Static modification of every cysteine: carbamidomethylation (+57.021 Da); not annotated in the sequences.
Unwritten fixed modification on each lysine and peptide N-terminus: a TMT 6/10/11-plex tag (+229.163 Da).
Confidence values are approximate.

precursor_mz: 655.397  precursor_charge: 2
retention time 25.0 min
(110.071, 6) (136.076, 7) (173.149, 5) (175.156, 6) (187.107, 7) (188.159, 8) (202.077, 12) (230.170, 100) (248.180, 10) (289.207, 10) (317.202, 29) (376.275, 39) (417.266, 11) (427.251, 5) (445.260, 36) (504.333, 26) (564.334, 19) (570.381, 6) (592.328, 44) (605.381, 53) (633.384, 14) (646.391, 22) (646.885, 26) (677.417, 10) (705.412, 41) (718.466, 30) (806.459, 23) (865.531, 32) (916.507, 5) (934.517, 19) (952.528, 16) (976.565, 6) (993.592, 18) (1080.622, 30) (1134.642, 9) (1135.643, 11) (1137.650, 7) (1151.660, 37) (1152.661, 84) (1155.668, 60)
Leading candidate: SQFLTQK (99%)
Modifications: only the fixed ones | Elemental formula: C54[13C]8H102N12[15N]2O16 | Calculated mass: 1308.7807 Da | Matched intensity: 64% | Backbone bonds with an ion: 6 of 6 | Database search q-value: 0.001
Annotated peaks: 376.275 (y1), 504.333 (y2), 605.381 (y3), 718.466 (y4), 865.531 (y5), 993.592 (y6), 317.202 (b1), 445.260 (b2), 592.328 (b3), 705.412 (b4), 806.459 (b5), 934.517 (b6), 976.565 (y6-NH3), 427.251 (b2-H2O), 916.507 (b6-H2O), 289.207 (a1), 417.266 (a2), 564.334 (a3), 677.417 (a4), 646.391 (prec-H2O++), 646.885 (prec-NH3++), 230.170 (whole tag)

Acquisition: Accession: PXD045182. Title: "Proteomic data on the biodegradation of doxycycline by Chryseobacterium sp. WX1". Sample origin: Chryseobacterium sp. P567. Sample details: strain: WX1; material: cells; time: 24 h; medium: doxycycline degradation medium. The sample was digested using trypsin. The measurements used Orbitrap Exploris 480 as the mass spectrometer and HCD for fragmentation.